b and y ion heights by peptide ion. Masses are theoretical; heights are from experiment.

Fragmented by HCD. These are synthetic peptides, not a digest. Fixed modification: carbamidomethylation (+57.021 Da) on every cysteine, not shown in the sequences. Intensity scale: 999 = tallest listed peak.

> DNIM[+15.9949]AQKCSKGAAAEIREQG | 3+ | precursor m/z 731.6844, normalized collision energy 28
230.077	68	b2
343.161	33	b3
490.197	14	b4
561.234	11	b5
565.302	12	y11^2+
602.326	34	y5
608.818	10	y12^2+
660.805	13	b12^2+
688.833	20	y13^2+
696.324	13	b13^2+
731.842	999	b14^2+
752.880	23	y14^2+
796.364	11	b15^2+
802.405	40	y7
816.910	24	y15^2+
852.428	62	y16^2+
873.442	49	y8
925.946	42	y17^2+
944.480	17	y9
982.488	11	y18^2+
1001.501	61	y10

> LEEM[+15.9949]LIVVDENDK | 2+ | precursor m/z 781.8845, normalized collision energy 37
147.113	248	y1
243.134	714	b2
262.140	342	y2
376.183	505	y3
505.225	522	y4
519.212	298	b4
620.252	844	y5
632.296	129	b5
719.321	761	y6
818.389	999	y7
931.473	446	y8
1044.557	237	y9
1191.593	36	y10
1320.635	26	y11

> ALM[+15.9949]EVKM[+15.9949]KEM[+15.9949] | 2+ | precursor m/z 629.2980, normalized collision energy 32
166.053	799	y1
185.128	707	b2
295.096	267	y2
332.164	511	b3
423.191	444	y3
461.206	477	b4
482.254	204	b8^2+
537.237	999	y8^2+
546.775	342	b9^2+
570.226	375	y4
593.779	257	y9^2+
698.321	567	y5
797.390	290	y6
926.432	449	y7

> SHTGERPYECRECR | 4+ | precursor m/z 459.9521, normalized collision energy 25
175.119	5	y1
225.098	230	b2
326.146	24	b3
334.659	20	b6^2+
335.150	24	y2
390.499	10	y8^3+
390.666	141	y5^2+
442.533	18	y9^3+
455.187	8	y6^2+
458.539	3	b11^3+
464.192	6	y3
464.717	3	b8^2+
485.547	5	y10^3+
501.553	16	b12^3+
504.554	167	y11^3+
512.210	4	b5
529.239	47	b9^2+
536.719	7	y7^2+
538.237	999	y12^3+
554.896	12	b13^3+
583.923	35	y13^3+
585.245	72	y8^2+

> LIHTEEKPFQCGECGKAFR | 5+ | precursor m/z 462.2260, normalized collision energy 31
175.119	252	y1
182.621	37	b3^2+
227.175	46	b2
261.163	36	y4^2+
289.674	78	y5^2+
322.187	161	y2
362.160	36	y9^3+
364.234	194	b3
369.689	530	y6^2+
393.224	543	y3
434.211	89	y7^2+
462.721	999	y8^2+
474.761	48	b8^2+
486.220	218	y12^3+
521.319	69	y4
528.919	56	y13^3+
542.737	753	y9^2+
548.295	217	b9^2+
571.933	60	y14^3+
578.341	361	y5
594.325	66	b5
606.766	139	y10^2+
614.947	51	y15^3+
648.629	669	y16^3+
680.300	128	y11^2+
723.367	102	b6
728.827	524	y12^2+
738.372	315	y6
857.395	88	y14^2+
924.436	137	y8
1084.466	52	y9

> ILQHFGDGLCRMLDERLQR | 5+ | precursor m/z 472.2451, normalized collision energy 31
175.119	54	y1
227.175	22	b2
286.685	74	y4^2+
351.206	999	y5^2+
416.262	32	y3
516.270	147	y12^3+
530.782	25	y8^2+
573.619	109	y14^3+
622.642	331	y15^3+
668.328	143	y16^3+
773.901	30	y12^2+

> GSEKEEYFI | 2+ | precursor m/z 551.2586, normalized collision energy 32
132.102	999	y1
145.061	46	b2
274.103	25	b3
279.170	599	y2
330.645	18	b6^2+
402.198	75	b4
412.177	26	b7^2+
442.234	9	y3
531.241	158	b5
660.284	488	b6
823.347	968	b7
828.414	36	y6
957.456	25	y7
970.415	308	b8

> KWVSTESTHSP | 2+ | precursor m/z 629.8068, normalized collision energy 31
116.071	113	y1
203.103	367	y2
315.182	198	b2
340.162	118	y3
414.250	231	b3
441.209	104	y4
501.282	27	b4
528.241	88	y5
528.759	478	b9^2+
572.275	999	b10^2+
657.284	24	y6
758.332	84	y7
845.364	310	y8
919.452	255	b8
944.432	409	y9
1056.511	165	b9
1130.511	246	y10
1143.543	26	b10

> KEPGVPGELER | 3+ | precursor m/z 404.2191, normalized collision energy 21
175.119	15	y1
206.613	1	b4^2+
209.126	5	y3^2+
258.145	40	b2
273.648	1	y4^2+
304.162	17	y2
304.674	6	b6^2+
333.184	3	b7^2+
350.685	999	y6^2+
355.198	3	b3
397.706	3	b8^2+
400.219	3	y7^2+
412.219	133	b4
417.246	48	y3
454.248	1	b9^2+
477.256	8	y9^2+
511.287	392	b5
546.288	41	y4
603.310	159	y5
665.362	7	b7
700.362	135	y6
794.404	6	b8
799.431	1	y7

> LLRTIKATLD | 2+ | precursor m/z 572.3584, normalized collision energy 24
134.045	24	y1
227.175	40	b2
247.129	192	y2
348.177	85	y3
363.255	29	b6^2+
383.277	52	b3
398.774	49	b7^2+
419.214	54	y4
449.298	284	b8^2+
459.274	9	y8^2+
484.324	31	b4
505.840	999	b9^2+
515.816	21	y9^2+
547.309	41	y5
597.408	172	b5
725.503	156	b6
761.440	9	y7
796.540	124	b7
897.588	64	b8
917.541	8	y8

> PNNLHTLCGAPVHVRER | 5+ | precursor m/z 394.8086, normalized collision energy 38
175.119	477	y1
212.103	169	b2
280.169	49	y4^2+
288.648	259	b5^2+
298.175	99	y7^3+
304.162	79	y2
326.146	210	b3
339.172	380	b6^2+
348.699	505	y5^2+
395.714	79	b7^2+
398.233	397	y6^2+
439.230	130	b4
446.759	999	y7^2+
460.263	35	y3
475.729	37	b8^2+
482.278	38	y8^2+
510.789	47	y9^2+
511.269	24	y13^3+
559.331	57	y4
576.289	114	b5
647.346	49	y11^2+
677.337	49	b6